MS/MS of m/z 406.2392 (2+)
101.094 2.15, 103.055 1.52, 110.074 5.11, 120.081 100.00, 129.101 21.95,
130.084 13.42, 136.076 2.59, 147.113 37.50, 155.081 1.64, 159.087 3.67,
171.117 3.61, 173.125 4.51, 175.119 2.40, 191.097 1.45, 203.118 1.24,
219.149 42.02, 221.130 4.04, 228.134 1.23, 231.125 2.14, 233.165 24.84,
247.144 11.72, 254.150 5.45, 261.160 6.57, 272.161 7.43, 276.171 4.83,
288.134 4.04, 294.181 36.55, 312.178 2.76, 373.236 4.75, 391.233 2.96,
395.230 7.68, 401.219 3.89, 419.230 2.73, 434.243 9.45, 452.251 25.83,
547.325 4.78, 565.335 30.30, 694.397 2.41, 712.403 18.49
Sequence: VFIGTFK
Certainty: secure
Elemental formula: C41H62N8O9
Calculated mass: 810.4640 Da
Backbone bonds with an ion: 6 of 6
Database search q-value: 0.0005
Observed mass: 810.464 Da
Residues whose order the peaks leave open: none
What each peak is:
147.113: y1
294.181: y2
395.230: y3
452.251: y4
565.335: y5
712.403: y6
247.144: b2
129.101: y1-H2O
130.084: y1-NH3
276.171: y2-H2O
434.243: y4-H2O
547.325: y5-H2O
694.397: y6-H2O
219.149: a2
233.165: FI-CO internal
254.150: IGT-H2O internal
261.160: FI internal
272.161: IGT internal
419.230: FIGT internal
120.081: imm F

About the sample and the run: Sample: Gallus gallus. Recorded for this sample: strain: specific-pathogen-free White Leghorn; material: spleen; time: 4 days post-infection. Cleaved with trypsin. The mass spectrometer was Q Exactive.